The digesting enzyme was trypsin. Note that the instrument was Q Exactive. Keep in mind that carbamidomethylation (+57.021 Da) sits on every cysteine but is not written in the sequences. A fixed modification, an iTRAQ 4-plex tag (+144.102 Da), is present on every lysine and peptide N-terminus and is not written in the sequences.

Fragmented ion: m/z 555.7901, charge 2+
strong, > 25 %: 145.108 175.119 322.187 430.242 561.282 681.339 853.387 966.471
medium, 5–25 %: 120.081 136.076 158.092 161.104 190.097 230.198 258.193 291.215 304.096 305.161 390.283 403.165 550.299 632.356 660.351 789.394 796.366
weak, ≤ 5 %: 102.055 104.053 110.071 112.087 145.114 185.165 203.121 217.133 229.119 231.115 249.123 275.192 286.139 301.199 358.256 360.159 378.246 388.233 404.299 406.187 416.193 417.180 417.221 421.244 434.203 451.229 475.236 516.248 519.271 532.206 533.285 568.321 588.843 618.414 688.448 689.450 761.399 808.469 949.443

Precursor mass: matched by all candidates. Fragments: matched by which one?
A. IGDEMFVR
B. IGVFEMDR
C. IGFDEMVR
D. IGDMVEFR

IGDMVEFR, candidate D. Match counts for b and y ions: 6 for A, 4 for B, 4 for C and 12 for D.

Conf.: 99%
Marked peaks: 102.055 imm(E) | 104.053 imm(M) | 112.087 imm(R-NH3) | 120.081 imm(F) | 145.108 tag ion | 158.092 y1-NH3 | 175.119 y1 | 203.121 internal MV-CO | 229.119 internal VE | 230.198 a1 | 231.115 internal MV | 258.193 b1 | 304.096 internal GDM | 305.161 y2-NH3 | 322.187 y2 | 360.159 internal MVE | 403.165 internal GDMV | 430.242 b3 | 434.203 y3-NH3 | 451.229 y3 | 533.285 a4 | 550.299 y4 | 561.282 b4 | 632.356 a5 | 660.351 b5 | 681.339 y5 | 761.399 a6 | 789.394 b6 | 796.366 y6 | 853.387 y7